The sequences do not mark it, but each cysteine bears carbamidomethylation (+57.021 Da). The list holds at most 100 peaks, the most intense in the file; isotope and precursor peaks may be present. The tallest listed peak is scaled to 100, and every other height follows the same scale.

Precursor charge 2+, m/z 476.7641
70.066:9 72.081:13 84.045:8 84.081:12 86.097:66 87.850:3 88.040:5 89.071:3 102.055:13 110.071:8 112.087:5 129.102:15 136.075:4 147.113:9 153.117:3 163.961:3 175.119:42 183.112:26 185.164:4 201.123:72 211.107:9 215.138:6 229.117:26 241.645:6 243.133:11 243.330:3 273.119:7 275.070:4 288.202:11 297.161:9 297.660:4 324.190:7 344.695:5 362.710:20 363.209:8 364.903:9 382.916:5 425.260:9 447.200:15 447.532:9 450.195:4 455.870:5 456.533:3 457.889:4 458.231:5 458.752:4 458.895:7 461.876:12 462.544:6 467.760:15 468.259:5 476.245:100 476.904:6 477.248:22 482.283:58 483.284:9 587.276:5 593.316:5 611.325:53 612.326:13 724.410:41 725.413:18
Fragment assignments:
72.081: imm. V
84.045: imm. E-H2O
86.097: imm. L/I
102.055: a1
110.071: imm. H
112.087: imm. R-NH3
175.119: y1
201.123: a2
211.107: b2-H2O
215.138: int LE-CO
229.117: b2
241.645: y4^2
243.133: int LE
288.202: y2
297.161: y5-H2O^2
297.660: y5-H2O^2 isotope
324.190: b3-H2O
362.710: y6^2
363.209: y6^2 isotope
425.260: y3
467.760: prec-H2O^2
468.259: prec-H2O^2 isotope
482.283: y4
483.284: y4 isotope
593.316: y5-H2O
611.325: y5
612.326: y5 isotope
724.410: y6
725.413: y6 isotope
Suggested sequence: EVLEGHLR
P(correct): 99%
Chemical formula: C41H69N13O13
Calculated monoisotopic mass: 951.5138 Da
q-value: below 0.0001
Protein match: Flotillin-like protein (BATR1942_13320, A0ABM5M099)
Residues: 137-144
Organism: Bacillus atrophaeus
Order taken from the database: E1-V2

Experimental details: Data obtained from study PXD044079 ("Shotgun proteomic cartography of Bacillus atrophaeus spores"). Sample species: Bacillus atrophaeus ATCC 9372. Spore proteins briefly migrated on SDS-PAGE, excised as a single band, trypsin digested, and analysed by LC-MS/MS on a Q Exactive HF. Sample conditions: strain: ATCC 9372; material: spores; extract: SDS-PAGE single band, trypsin digest. Protease for the digest: trypsin. What were the spectra measured on? Q Exactive HF.